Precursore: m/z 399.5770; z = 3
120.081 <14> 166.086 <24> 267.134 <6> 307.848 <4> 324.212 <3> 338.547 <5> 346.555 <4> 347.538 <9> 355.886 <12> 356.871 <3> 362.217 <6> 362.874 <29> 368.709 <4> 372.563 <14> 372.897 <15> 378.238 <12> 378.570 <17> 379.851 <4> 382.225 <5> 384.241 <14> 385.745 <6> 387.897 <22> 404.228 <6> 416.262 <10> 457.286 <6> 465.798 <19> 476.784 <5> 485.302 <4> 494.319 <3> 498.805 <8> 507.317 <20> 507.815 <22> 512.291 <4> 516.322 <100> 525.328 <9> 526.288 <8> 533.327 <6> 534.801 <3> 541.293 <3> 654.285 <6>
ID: LRKKLYQTF - fairly confident, 90%
Monoisotopic mass: 1195.7077 Da; Error: +1.2 ppm; Intensity explained: 44%; Order not fixed by the main ion series: L1-Q7
Marked peaks:
120.081 <14>[imm(F)] 166.086 <24>[y(1)] 267.134 <6>[y(2)] 307.848 <4>[?] 324.212 <3>[?] 338.547 <5>[?] 346.555 <4>[?] 347.538 <9>[?] 355.886 <12>[?] 356.871 <3>[?] 362.217 <6>[?] 362.874 <29>[?] 368.709 <4>[?] 372.563 <14>[?] 372.897 <15>[?] 378.238 <12>[?] 378.570 <17>[?] 379.851 <4>[?] 382.225 <5>[?] 384.241 <14>[?] 385.745 <6>[?] 387.897 <22>[?] 404.228 <6>[?] 416.262 <10>[?] 457.286 <6>[b(7)-NH3^2] 465.798 <19>[b(7)^2] 476.784 <5>[?] 485.302 <4>[?] 494.319 <3>[?] 498.805 <8>[?] 507.317 <20>[b(8)-H2O^2] 507.815 <22>[b(8)-NH3^2] 512.291 <4>[?] 516.322 <100>[b(8)^2] 525.328 <9>[?] 526.288 <8>[?] 533.327 <6>[?] 534.801 <3>[?] 541.293 <3>[?] 654.285 <6>[?]

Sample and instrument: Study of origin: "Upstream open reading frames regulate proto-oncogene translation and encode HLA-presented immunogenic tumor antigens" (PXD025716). Sample organism: Homo sapiens. The sample: material: CD34-enriched hematopoietic progenitor cells from mobilized blood; clinical group: benign (no hematological malignancy); extract: HLA class I peptides (W6/32 immunoaffinity); method: nano-LC-MS/MS, Orbitrap Fusion Lumos, CID, positive. Note that the peptides were measured with no protease digestion. The data were collected using CID fragmentation.